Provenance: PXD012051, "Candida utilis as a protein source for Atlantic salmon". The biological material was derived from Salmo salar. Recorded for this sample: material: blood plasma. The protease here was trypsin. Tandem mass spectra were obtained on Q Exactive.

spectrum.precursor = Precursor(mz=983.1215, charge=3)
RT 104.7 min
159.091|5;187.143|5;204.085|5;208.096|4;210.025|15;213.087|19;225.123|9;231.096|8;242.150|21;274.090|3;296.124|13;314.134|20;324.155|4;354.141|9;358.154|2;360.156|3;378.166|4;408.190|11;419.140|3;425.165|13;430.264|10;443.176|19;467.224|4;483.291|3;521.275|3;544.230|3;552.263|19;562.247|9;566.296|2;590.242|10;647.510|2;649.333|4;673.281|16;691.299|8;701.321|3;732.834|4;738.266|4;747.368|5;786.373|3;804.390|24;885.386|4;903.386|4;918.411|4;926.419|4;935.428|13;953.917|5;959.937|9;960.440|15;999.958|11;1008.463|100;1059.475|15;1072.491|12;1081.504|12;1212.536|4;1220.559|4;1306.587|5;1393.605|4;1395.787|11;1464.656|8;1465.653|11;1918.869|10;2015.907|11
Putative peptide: IQPDTEFTPPELDASSFHMGPELC[Carbamidomethyl]TK (confidence 90%)
Mods: carbamidomethylation on C24
Chemical formula: C129H195N31O44S2
Theoretical neutral mass: 2946.3416 Da
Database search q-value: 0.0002
Order taken from the database: I1-Q2, P3-T8, P10-D13, S16-F17, P21-E22, C24-K26
Assignments: 213.087 [internal-PD]; 225.123 [b2-NH3]; 231.096 [internal-TE]; 242.150 [b2]; 296.124 [internal-PDT-H2O]; 314.134 [internal-PDT]; 324.155 [internal-PPE]; 360.156 [internal-TEF-H2O]; 378.166 [internal-TEF]; 408.190 [y3]; 443.176 [internal-PDTE]; 521.275 [y4]; 552.263 [internal-PPELD]; 590.242 [internal-PDTEF]; 732.834 [y13^2+]; 747.368 [y6]; 786.373 [y7-H2O]; 804.390 [y7]; 918.411 [y8-NH3]; 935.428 [y8]; 959.937 [y17^2+]; 960.440 [y17^2+ iso1]; 999.958 [y18-NH3^2+]; 1008.463 [y18^2+]; 1072.491 [y9]; 1306.587 [y11]; 1393.605 [y12]; 1464.656 [y13]; 1465.653 [y13 iso1]; 1918.869 [y17]; 2015.907 [y18]